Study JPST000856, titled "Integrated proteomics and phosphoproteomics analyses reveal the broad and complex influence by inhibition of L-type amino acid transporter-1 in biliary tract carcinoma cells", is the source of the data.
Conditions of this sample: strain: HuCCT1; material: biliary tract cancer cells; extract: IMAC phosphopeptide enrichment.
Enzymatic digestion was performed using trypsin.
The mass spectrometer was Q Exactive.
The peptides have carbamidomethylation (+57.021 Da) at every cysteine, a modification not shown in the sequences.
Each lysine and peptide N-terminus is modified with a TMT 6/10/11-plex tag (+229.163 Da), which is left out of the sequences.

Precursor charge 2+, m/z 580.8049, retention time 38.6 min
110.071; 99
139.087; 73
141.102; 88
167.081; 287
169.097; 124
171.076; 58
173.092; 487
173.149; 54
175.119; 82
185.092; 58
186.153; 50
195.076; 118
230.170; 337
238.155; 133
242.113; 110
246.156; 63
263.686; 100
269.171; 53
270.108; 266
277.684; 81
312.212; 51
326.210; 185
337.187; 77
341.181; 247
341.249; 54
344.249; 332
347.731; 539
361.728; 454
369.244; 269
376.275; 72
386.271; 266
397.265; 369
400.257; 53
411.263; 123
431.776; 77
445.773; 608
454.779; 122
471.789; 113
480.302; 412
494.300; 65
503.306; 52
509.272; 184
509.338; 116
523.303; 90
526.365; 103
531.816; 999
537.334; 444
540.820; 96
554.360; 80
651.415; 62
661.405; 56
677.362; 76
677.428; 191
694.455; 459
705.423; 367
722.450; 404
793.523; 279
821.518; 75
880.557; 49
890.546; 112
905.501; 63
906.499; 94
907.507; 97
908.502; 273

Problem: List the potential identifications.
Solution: RPAPAVS(+79.97)PG, 99%

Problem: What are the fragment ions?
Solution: 173.092 y2; 386.271 b1; 554.360 b3; 651.415 b4; 326.210 b4²⁺; 722.450 b5; 361.728 b5²⁺; 821.518 b6; 411.263 b6²⁺; 242.113 y3-H3PO4; 341.181 y4-H3PO4; 509.272 y6-H3PO4; 677.362 y8-H3PO4; 537.334 b3-NH3; 705.423 b5-NH3; 890.546 b7-H3PO4; 445.773 b7-H3PO4²⁺; 494.300 b8-H3PO4²⁺; 526.365 a3; 694.455 a5; 793.523 a6; 531.816 precursor-H3PO4²⁺; 141.102 internal PA-CO; 169.097 internal PA; 337.187 internal PAPA; 230.170 whole tag

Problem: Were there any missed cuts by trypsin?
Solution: No missed sites.

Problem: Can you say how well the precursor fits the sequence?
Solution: The m/z calculates to 580.8050, so the error is -0.1 ppm.

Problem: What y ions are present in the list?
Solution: y2.

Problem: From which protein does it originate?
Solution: Chromosome alignment-maintaining phosphoprotein 1 (CHAMP1, Q96JM3), residues 302 to 310.